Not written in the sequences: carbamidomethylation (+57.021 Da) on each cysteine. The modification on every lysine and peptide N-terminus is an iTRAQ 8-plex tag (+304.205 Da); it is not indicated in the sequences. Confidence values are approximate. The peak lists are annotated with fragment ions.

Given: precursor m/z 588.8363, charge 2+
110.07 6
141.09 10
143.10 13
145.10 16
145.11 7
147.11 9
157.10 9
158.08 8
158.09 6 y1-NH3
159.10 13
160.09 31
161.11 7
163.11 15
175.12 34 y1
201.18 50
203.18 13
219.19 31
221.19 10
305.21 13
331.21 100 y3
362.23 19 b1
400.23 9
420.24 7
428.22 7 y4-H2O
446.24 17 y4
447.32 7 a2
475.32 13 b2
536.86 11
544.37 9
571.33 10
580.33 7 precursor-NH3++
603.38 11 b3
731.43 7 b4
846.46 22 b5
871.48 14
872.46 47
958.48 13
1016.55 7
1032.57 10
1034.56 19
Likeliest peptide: GLQQN[+0.9840]GVR (0.99)
PTMs: deamidation on N5
Calculated monoisotopic mass: 1175.6565 Da
Error: +1.3 ppm
Cleavages seen: 6 of 7
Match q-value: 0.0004
From protein: Putative filamin-A isoform X3 (C7M84_021887, A0A423U897)
Taxon: Penaeus vannamei

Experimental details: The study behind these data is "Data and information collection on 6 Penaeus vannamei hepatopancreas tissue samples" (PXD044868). The sample was sourced from Penaeus vannamei. Hepatopancreas protein extraction, iTRAQ labelling of pooled subgroups (3 per group), LC-MS/MS on a Q Exactive HF. Experimental condition: material: hepatopancreas; treatment: white spot syndrome virus infection; time: 12 h post infection. The protease here was trypsin. The peptides were measured on Q Exactive HF.